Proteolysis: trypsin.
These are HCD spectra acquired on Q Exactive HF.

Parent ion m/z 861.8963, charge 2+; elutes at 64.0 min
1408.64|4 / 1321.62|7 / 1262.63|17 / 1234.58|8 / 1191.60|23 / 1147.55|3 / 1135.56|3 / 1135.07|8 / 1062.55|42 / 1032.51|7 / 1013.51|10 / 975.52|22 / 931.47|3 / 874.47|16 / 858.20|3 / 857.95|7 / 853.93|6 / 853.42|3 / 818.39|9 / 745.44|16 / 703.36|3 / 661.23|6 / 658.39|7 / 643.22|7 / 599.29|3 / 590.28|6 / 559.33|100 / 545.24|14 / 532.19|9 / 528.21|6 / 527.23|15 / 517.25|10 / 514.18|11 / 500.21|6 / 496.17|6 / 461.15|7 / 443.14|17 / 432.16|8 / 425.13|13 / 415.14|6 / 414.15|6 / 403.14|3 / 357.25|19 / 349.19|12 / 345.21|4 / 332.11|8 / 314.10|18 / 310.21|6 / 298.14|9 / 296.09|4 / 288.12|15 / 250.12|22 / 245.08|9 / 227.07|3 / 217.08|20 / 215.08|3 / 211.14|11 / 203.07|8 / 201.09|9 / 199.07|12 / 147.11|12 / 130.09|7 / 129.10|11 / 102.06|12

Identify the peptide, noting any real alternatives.
EDSEAESTESVPLVCK
Probability correct: 99%
Alternative assignments: none found

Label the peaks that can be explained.
a1 at 102.06 | y1-H2O at 129.10 | y1-NH3 at 130.09 | y1 at 147.11 | internal-EA at 201.09 | internal-DS at 203.07 | internal-PL at 211.14 | a2 at 217.08 | b2-H2O at 227.07 | b2 at 245.08 | y2 at 250.12 | internal-SEA at 288.12 | internal-VPL at 310.21 | b3-H2O at 314.10 | b3 at 332.11 | y3 at 349.19 | internal-DSEA at 403.14 | b4-H2O at 443.14 | b4 at 461.15 | b5-H2O at 514.18 | b5 at 532.19 | y5 at 559.33 | b6-H2O at 643.22 | y6 at 658.39 | b6 at 661.23 | y8 at 874.47 | y9 at 975.52 | y10 at 1062.55 | y11 at 1191.60 | y12 at 1262.63

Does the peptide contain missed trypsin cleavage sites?
No site was missed.